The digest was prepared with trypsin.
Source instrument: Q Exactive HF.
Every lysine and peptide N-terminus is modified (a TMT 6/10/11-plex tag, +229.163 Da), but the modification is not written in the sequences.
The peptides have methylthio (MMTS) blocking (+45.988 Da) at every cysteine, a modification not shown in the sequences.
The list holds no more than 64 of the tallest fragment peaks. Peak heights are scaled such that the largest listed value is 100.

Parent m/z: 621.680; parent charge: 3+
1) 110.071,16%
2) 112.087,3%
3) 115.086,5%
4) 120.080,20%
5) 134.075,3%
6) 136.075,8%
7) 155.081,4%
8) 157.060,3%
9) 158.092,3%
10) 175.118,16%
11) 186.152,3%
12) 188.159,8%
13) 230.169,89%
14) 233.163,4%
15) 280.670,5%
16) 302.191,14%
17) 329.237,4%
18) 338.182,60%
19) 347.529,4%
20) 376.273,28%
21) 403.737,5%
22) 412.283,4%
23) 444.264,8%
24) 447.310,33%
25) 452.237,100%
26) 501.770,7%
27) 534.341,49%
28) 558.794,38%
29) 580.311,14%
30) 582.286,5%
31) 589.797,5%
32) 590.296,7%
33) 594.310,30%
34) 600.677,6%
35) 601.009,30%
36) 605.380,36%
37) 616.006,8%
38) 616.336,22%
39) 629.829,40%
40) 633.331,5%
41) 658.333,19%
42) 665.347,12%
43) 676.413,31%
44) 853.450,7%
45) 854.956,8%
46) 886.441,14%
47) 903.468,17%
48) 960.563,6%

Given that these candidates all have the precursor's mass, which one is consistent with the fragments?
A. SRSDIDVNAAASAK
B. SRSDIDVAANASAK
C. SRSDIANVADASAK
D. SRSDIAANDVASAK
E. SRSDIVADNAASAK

Candidate A. Matched ions (b and y): 15 for A, 12 for B, 8 for C, 8 for D and 11 for E.

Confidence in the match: 99%
Peaks accounted for: 376.27 y1 +K | 447.31 y2 +A | 534.34 y3 +S | 605.38 y4 +A | 676.41 y5 +A | 960.56 y8 +VNA | 280.67 b3++ +SRS | 338.18 b4++ +D | 903.47 b6 +ID | 452.24 b6++ | 501.77 b7++ +V | 558.79 b8++ +N | 594.31 b9++ +A | 629.83 b10++ +A | 665.35 b11++ +A | 658.33 b4-NH3 | 886.44 b6-NH3 | 616.01 parent-NH3+++ | 112.09 imm R-NH3 | 230.17 cleaved tag